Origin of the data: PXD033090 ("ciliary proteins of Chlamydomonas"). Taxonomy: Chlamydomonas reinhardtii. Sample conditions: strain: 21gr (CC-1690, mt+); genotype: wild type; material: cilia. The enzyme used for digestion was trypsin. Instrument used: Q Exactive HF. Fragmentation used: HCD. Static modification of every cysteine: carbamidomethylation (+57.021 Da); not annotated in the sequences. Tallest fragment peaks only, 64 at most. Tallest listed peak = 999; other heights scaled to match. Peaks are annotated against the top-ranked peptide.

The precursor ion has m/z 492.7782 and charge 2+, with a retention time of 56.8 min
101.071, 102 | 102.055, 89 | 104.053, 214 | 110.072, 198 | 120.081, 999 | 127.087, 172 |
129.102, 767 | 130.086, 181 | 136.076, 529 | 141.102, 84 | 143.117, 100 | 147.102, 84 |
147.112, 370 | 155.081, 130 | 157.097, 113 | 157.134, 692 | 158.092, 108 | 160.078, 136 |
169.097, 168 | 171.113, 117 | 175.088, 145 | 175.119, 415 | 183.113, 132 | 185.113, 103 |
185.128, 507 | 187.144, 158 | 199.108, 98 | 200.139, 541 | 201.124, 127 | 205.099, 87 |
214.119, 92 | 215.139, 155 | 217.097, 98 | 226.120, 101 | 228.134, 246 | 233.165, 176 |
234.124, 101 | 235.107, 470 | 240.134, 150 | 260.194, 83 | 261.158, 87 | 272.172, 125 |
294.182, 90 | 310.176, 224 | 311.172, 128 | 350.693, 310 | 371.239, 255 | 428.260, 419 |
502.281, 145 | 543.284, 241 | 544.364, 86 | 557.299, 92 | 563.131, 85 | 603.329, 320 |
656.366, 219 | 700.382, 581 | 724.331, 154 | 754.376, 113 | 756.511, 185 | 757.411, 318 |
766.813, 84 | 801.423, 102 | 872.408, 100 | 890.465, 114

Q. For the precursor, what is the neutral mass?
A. First m/z − 1.00728, then × 2: 983.542 Da.

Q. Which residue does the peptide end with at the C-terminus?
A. The residue is arginine (R).

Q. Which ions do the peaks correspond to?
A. y1 175.12, y2 272.17, y3 371.24, y4 428.26, y5 543.28, y6 656.37, y7 757.41, b2 228.13, b5 557.30, y1-NH3 158.09, b3-H2O 311.17, a2 200.14

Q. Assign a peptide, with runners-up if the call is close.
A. {"NLTIDGVPR": "99%"}

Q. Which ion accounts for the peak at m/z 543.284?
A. At m/z 543.284 the ion is y5, which denotes the last 5 residues (DGVPR), charge 1+.